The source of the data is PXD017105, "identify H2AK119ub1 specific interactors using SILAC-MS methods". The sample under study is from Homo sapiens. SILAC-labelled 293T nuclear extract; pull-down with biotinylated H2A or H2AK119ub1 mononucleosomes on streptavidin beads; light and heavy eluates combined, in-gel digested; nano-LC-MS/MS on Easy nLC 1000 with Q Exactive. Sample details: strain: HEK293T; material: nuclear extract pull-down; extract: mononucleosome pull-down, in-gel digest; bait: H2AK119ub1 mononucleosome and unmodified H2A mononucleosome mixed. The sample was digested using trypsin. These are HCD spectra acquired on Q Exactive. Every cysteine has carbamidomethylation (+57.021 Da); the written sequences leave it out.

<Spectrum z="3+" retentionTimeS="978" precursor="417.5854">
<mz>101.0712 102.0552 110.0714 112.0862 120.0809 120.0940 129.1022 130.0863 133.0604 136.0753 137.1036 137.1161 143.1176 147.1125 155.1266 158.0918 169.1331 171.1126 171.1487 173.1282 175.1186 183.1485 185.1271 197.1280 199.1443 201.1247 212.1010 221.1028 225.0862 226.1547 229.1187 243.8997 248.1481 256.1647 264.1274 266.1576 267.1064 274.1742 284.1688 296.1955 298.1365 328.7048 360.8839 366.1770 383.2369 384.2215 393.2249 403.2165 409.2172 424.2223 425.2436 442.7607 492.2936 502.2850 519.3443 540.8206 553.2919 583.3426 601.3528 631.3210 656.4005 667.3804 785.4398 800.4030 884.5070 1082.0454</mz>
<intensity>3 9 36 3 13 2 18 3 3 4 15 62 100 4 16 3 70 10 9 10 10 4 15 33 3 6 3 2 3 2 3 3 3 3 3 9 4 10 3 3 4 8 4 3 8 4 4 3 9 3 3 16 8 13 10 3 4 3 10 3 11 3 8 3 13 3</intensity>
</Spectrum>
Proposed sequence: GIPVVEHK(+8)VEK(+8) 99%
PTMs: a heavy SILAC label on K8 and a heavy SILAC label on K11; Calculated monoisotopic mass: 1249.7365 Da; Mass error: -1.7 ppm; Intensity explained: 54%; Bonds covered: 9 of 10; Precursor neutral mass: 1249.734 Da; Order not fixed by the main ion series: G1-I2
Matched peaks: 155.1266 -> y(1), 284.1688 -> y(2), 383.2369 -> y(3), 519.3443 -> y(4), 656.4005 -> y(5), 328.7048 -> y(5)++, 785.4398 -> y(6), 393.2249 -> y(6)++, 884.5070 -> y(7), 442.7607 -> y(7)++, 492.2936 -> y(8)++, 540.8206 -> y(9)++, 360.8839 -> y(9)+++, 171.1126 -> b(2), 137.1161 -> y(1)-H2O, 266.1576 -> y(2)-H2O, 384.2215 -> y(6)-H2O++, 143.1176 -> a(2), 296.1955 -> int. PVV, 366.1770 -> int. VEH, 403.2165 -> int. EHK(+8), 502.2850 -> int. VEHK(+8), 102.0552 -> imm E, 110.0714 -> imm H